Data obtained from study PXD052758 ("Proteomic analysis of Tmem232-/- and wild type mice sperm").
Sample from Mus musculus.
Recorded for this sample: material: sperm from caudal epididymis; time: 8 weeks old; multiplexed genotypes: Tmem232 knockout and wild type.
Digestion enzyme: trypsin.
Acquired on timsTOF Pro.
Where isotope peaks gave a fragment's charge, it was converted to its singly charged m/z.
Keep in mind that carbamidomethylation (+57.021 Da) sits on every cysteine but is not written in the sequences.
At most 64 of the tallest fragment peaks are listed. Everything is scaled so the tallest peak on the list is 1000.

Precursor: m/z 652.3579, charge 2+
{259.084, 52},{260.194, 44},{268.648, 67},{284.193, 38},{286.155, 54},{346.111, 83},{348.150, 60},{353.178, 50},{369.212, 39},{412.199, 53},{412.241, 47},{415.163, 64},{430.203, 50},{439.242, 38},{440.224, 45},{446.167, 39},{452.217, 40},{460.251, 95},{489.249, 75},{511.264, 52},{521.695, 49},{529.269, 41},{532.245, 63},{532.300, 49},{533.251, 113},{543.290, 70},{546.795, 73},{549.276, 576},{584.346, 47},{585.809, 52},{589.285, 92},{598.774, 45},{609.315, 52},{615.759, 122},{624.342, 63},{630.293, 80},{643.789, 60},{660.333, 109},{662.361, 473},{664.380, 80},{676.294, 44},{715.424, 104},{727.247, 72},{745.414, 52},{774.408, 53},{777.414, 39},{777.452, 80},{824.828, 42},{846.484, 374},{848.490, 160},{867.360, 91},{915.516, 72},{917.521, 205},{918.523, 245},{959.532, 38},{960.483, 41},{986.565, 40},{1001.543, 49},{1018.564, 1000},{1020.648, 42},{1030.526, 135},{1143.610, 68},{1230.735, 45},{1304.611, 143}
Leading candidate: VWTAALLPYGGR
Confidence in the match: secure, 99%
Runners-up: none close
Calculated monoisotopic mass: 1302.7085 Da | Explained intensity: 46% | Cleavages seen: 7 of 11 | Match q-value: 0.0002
Labelled peaks: {"y4": 452.217, "y5": 549.276, "y6": 662.361, "y8": 846.484, "y9": 917.521, "y10": 1018.564, "b2": 286.155, "b5": 529.269, "y5-NH3": 532.245, "y10-NH3": 1001.543, "b4-H2O": 440.224, "b5-H2O": 511.264, "b6-H2O": 624.342}